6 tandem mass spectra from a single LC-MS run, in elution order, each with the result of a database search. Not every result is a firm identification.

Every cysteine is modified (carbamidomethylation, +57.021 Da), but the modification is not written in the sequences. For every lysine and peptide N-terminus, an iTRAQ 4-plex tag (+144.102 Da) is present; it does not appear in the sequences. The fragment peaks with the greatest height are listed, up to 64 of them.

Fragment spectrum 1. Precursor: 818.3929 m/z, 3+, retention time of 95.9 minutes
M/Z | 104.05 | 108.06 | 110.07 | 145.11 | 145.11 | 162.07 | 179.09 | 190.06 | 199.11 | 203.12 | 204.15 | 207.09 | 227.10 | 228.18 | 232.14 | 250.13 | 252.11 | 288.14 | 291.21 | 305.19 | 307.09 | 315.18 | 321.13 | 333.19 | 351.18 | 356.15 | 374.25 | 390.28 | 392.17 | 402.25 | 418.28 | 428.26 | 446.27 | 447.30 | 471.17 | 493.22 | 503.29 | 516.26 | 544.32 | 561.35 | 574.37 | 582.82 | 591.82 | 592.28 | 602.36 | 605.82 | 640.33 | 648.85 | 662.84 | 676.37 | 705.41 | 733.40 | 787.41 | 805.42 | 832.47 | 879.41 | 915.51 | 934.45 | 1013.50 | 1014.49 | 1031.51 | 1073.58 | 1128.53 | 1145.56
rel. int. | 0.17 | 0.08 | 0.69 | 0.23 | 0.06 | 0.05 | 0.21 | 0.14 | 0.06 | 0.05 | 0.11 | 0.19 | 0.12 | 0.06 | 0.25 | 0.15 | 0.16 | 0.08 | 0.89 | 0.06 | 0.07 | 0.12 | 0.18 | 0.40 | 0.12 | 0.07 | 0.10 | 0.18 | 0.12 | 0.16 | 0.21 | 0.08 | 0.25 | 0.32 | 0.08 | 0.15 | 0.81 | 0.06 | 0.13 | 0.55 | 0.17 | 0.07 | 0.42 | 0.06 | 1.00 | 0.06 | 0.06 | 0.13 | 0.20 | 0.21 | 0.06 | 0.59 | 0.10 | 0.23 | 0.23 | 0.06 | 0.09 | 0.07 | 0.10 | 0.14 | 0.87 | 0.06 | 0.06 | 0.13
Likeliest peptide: STIGVMVTAS[Phospho]HNPEEDNGVK
ID confidence: 80%
Other possibilities: STIGVMVT[Phospho]ASHNPEEDNGVK - 20%
The fragments leave the site open.
Observed mass: 2452.157 Da
Annotated peaks (best match): 602.36 b_5, 291.21 y_1, 1031.51 y_8, 503.29 b_4, 110.07 Imm-H, 733.40 b_6, 561.35 y_4, 333.19 b_2, 447.30 y_3, 446.27 b_3, 232.14 b_1, 832.47 b_7, 145.11 cleaved tag, 805.42 y_6, 418.28 a_3, 676.37 y_5, 662.84 b_12-H3PO4++, 390.28 y_2, 104.05 Imm-M, 574.37 a_5, 252.11 int(HN), 1014.49 y_8-NH3, 1145.56 y_9, 544.32 y_4-NH3, 315.18 b_2-H2O, 227.10 int(PE), 204.15 a_1, 1013.50 y_8-H2O, 787.41 y_6-H2O, 915.51 b_8-H2O, 471.17 int(PEED), 428.26 b_3-H2O, 288.14 int(GVM), 356.15 int(PEE), 516.26 y_8++, 1128.53 y_9-NH3, 605.82 b_11-H3PO4++, 199.11 int(PE-CO), 305.19 a_2, 1073.58 b_10-H3PO4, 705.41 a_6

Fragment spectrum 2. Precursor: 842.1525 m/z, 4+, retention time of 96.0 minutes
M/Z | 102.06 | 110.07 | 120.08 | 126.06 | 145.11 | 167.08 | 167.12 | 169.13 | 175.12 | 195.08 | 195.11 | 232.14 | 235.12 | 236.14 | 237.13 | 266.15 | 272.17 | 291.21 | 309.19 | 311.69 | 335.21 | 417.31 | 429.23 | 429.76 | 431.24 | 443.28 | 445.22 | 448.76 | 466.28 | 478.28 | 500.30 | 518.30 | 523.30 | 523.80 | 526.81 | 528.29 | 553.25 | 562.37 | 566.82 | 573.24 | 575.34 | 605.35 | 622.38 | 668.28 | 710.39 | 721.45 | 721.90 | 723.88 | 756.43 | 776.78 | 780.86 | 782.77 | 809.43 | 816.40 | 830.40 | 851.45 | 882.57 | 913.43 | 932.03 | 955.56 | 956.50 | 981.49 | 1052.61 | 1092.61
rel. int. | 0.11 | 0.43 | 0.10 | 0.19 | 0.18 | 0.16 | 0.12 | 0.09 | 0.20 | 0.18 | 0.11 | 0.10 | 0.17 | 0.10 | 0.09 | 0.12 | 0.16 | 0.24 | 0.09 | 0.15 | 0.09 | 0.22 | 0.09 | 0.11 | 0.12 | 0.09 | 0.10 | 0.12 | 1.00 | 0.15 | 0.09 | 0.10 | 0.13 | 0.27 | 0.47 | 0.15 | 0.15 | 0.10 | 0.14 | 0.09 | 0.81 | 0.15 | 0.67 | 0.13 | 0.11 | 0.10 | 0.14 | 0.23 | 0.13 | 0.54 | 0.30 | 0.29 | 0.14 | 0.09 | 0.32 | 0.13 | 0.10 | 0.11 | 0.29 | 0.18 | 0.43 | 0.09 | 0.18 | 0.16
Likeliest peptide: SHSDNGT[Phospho]DAFKEVPS[Phospho]PVPPPHVPPRPR
ID confidence: 45%
Other possibilities: SHS[Phospho]DNGTDAFKEVPS[Phospho]PVPPPHVPPRPR - 40%
The fragments leave the site open.
Observed mass: 3364.581 Da
Annotated peaks (best match): 575.34 y_10++, 622.38 y_5, 526.81 y_9++, 110.07 Imm-H, 175.12 y_1, 955.56 y_8, 145.11 cleaved tag, 1052.61 y_9, 272.17 y_2, 478.28 y_8++, 605.35 y_5-NH3, 528.29 int(PPPHV), 311.69 y_5++, 566.82 y_10-NH3++, 668.28 b_5-NH3, 756.43 y_14-H3PO4++, 431.24 int(PPHV), 429.76 y_7++, 102.06 Imm-E, 721.45 y_6, 120.08 Imm-F, 232.14 b_1, 518.30 y_9-NH3++, 429.23 int(PPPH)

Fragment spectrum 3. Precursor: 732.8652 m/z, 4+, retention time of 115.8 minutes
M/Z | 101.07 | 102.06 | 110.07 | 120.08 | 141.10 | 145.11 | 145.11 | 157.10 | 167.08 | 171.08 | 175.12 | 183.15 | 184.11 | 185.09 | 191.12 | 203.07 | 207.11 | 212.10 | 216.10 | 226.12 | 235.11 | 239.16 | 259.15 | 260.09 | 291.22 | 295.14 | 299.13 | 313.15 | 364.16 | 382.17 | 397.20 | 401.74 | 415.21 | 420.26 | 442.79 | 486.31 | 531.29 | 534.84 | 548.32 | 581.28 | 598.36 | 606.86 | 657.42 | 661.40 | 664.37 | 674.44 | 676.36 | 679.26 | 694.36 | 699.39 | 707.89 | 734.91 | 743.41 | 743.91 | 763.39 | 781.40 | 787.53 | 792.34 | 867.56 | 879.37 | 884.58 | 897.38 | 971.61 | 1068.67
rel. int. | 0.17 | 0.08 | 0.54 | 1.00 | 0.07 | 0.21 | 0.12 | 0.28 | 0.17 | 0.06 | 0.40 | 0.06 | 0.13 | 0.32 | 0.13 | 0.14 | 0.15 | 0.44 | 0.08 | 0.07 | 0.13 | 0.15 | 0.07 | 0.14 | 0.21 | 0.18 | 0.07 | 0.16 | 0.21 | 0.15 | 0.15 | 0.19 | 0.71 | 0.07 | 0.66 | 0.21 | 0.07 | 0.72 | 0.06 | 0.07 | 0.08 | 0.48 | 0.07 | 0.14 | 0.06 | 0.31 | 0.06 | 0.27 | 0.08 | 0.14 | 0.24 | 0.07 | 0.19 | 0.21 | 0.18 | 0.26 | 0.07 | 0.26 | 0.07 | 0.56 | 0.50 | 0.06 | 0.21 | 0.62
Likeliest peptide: NSS[Phospho]PSISPNTSFASDGSPSPLGGIKR
ID confidence: 70%
Other possibilities: NS[Phospho]SPSISPNTSFASDGSPSPLGGIKR - 30%
The fragments leave the site open.
Observed mass: 2927.432 Da
Annotated peaks (best match): 120.08 Imm-F, 534.84 y_9++, 415.21 b_3-H3PO4, 442.79 y_7++, 1068.67 y_9, 879.37 b_7-H2O, 884.58 y_7, 606.86 y_11++, 212.10 int(PN), 175.12 y_1, 185.09 int(PS), 674.44 y_5, 157.10 int(PS-CO), 679.26 b_5-H2O, 792.34 b_6-H2O, 707.89 y_13++, 145.11 cleaved tag, 971.61 y_8, 486.31 y_8++, 743.91 y_14++ isotope, 743.41 y_14++, 295.14 int(PNT-H2O), 167.08 int(PS-H2O), 313.15 int(PNT), 207.11 int(SF-CO), 699.39 y_13-NH3++, 260.09 int(SDG), 203.07 int(SD), 184.11 int(PN-CO), 235.11 int(SF), 216.10 int(NT), 867.56 y_7-NH3, 299.13 int(SPN), 259.15 b_1, 787.53 y_6, 657.42 y_5-NH3, 897.38 b_7, 664.37 y_12++

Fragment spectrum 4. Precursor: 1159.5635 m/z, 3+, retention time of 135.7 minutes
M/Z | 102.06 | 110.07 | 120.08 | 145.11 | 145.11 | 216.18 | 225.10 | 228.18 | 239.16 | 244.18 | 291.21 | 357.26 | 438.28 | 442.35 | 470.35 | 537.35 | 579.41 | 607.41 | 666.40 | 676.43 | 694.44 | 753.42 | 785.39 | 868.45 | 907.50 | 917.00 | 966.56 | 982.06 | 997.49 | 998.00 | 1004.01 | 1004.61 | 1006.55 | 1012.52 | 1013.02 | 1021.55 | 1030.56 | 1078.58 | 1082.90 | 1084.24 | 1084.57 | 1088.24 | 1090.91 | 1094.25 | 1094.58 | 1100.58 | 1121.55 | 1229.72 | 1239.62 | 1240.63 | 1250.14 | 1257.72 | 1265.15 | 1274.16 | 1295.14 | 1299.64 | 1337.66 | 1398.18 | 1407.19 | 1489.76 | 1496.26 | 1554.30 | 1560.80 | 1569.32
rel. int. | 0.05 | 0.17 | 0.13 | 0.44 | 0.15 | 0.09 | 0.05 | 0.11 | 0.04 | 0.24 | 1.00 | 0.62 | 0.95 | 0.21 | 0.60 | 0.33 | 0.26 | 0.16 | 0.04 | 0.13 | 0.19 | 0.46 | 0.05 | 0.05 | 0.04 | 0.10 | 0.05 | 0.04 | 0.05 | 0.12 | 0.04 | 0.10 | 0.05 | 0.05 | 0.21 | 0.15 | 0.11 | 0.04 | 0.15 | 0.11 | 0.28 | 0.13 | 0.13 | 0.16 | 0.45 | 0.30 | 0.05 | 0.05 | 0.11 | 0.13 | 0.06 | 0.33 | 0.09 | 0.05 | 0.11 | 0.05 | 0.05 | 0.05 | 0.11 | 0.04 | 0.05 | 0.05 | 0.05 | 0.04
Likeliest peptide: VLLHSPGRPSS[Phospho]PRFS[Phospho]SLDLEEDSEVFK
ID confidence: 45%
Other possibilities: VLLHSPGRPSS[Phospho]PRFSS[Phospho]LDLEEDSEVFK - 30%; VLLHSPGRPS[Phospho]S[Phospho]PRFSSLDLEEDSEVFK - 5%; VLLHSPGRPS[Phospho]SPRFS[Phospho]SLDLEEDSEVFK - 5%
The fragments leave the site open.
Observed mass: 3475.669 Da
Annotated peaks (best match): 291.21 y_1, 438.28 y_2, 357.26 b_2, 470.35 b_3, 753.42 y_5, 145.11 cleaved tag, 1257.72 b_11-H3PO4, 537.35 y_3, 579.41 a_4, 244.18 b_1, 442.35 a_3, 694.44 b_5, 110.07 Imm-H, 607.41 b_4, 120.08 Imm-F, 676.43 b_5-H2O, 1240.63 y_9 isotope, 1239.62 y_9, 1004.61 b_8, 216.18 a_1, 102.06 Imm-E, 997.49 y_7, 1012.52 y_16-H3PO4++, 868.45 y_6, 225.10 int(HS), 666.40 y_4

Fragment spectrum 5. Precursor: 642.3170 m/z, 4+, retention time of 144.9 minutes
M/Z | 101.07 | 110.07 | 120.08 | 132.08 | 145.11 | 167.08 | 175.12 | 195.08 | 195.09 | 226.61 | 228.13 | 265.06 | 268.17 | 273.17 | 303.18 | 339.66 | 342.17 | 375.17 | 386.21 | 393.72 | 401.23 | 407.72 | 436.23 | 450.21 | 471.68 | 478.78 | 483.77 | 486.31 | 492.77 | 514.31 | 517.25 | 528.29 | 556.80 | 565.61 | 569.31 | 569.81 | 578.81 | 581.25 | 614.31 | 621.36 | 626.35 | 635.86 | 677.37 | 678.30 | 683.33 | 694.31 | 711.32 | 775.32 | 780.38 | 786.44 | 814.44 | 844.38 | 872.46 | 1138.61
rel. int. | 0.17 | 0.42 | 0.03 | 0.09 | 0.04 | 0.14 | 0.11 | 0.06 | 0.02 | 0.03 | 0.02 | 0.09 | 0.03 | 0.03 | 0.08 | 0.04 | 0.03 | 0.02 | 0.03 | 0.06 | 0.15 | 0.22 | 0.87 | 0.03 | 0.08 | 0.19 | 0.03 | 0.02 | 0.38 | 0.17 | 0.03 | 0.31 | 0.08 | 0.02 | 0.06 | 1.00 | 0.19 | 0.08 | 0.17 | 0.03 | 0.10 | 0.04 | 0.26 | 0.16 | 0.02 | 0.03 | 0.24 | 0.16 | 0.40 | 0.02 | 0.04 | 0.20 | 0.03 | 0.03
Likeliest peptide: QGAIYHGLATLLNQPS[Phospho]PMM[Oxidation]QR
ID confidence: 85%
Other possibilities: QGAIYHGLATLLNQPS[Phospho]PM[Oxidation]MQR - 10%
The fragments leave the site open.
Calculated mass: 2565.2355 Da | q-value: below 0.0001 | Observed mass: 2565.239 Da | Residues the ladder does not order: G2-A3, L11-Q14, P15-S16
Annotated peaks (best match): 569.81 b_10-H2O++, 436.23 b_7++, 110.07 Imm-H, 492.77 b_8++, 528.29 b_9++, 677.37 b_5, 407.72 b_6++, 844.38 y_7-H3PO4, 578.81 b_10++, 101.07 Imm-Q, 514.31 b_4, 614.31 y_5-CH4SO, 678.30 y_5, 401.23 b_3, 175.12 y_1, 626.35 b_11-H2O++, 265.06 int(PS[Phospho]), 581.25 y_4, 303.18 y_2, 471.68 y_7++, 814.44 b_6, 145.11 cleaved tag, 339.66 y_5++, 386.21 y_3-CH4SO, 517.25 y_4-CH4SO, 273.17 b_1, 1138.61 b_10-H2O, 483.77 b_8-H2O++, 450.21 y_3, 786.44 a_6, 486.31 a_4, 195.09 int(HG), 228.13 int(LN)

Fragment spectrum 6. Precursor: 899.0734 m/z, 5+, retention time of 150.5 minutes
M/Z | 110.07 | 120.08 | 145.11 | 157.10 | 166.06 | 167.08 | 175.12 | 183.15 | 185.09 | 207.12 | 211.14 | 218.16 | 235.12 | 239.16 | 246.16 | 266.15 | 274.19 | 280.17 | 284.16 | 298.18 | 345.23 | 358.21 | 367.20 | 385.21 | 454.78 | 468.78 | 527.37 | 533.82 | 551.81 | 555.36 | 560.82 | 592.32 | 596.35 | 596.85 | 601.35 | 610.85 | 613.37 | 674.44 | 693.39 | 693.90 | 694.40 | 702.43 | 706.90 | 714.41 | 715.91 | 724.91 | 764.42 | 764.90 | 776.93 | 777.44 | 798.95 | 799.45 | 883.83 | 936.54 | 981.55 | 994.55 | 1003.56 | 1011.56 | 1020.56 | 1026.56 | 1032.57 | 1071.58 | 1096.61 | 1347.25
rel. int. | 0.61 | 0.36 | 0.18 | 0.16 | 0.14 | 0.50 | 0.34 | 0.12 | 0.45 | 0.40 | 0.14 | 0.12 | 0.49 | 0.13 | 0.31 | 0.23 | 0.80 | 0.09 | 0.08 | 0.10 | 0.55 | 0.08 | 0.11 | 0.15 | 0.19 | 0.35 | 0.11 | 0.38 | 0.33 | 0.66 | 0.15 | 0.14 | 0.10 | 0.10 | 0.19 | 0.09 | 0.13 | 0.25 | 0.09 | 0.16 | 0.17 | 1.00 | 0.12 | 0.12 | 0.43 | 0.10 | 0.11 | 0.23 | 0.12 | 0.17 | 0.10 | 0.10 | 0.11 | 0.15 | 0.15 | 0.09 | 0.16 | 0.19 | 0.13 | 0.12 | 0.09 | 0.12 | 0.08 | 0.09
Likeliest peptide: TVPLFPHPS[Phospho]VPSLSPTESKPALQPSPPTS[Phospho]PVRTPLEVR
ID confidence: 60%
Other possibilities: TVPLFPHPS[Phospho]VPSLSPTESKPALQPSPPT[Phospho]SPVRTPLEVR - 5%; TVPLFPHPSVPSLSPTESKPALQPS[Phospho]PPTS[Phospho]PVRTPLEVR - 5%
The fragments leave the site open.
Observed mass: 4490.331 Da
Annotated peaks (best match): 702.43 b_5, 274.19 y_2, 555.36 b_4, 110.07 Imm-H, 345.23 b_2, 167.08 int(PS-H2O), 235.12 int(PH), 185.09 int(PS), 715.91 y_13-H3PO4++, 207.12 int(PH-CO), 533.82 y_9++, 120.08 Imm-F, 468.78 b_7++, 175.12 y_1, 551.81 b_9-H3PO4++, 246.16 b_1, 674.44 a_5, 266.15 int(VPS-H2O), 764.90 y_13++, 601.35 b_10-H3PO4++, 145.11 cleaved tag, 157.10 int(PS-CO), 385.21 int(PSLS), 936.54 b_7, 592.32 int(PLFPH), 211.14 int(PL), 613.37 y_5, 218.16 a_1, 714.41 y_6, 183.15 int(PL-CO), 527.37 a_4, 298.18 int(PSL), 693.39 b_12-H3PO4++, 280.17 int(PSL-H2O), 284.16 int(VPS), 358.21 int(PLF)

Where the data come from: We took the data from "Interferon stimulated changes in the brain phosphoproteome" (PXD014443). The biological source of the sample is Mus musculus. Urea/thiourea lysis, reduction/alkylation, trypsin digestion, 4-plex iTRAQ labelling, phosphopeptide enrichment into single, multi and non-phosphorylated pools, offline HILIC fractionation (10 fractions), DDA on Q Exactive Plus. Sample details: material: primary astrocytes; extract: singly phosphorylated peptides; fraction: 2. Proteolysis: trypsin.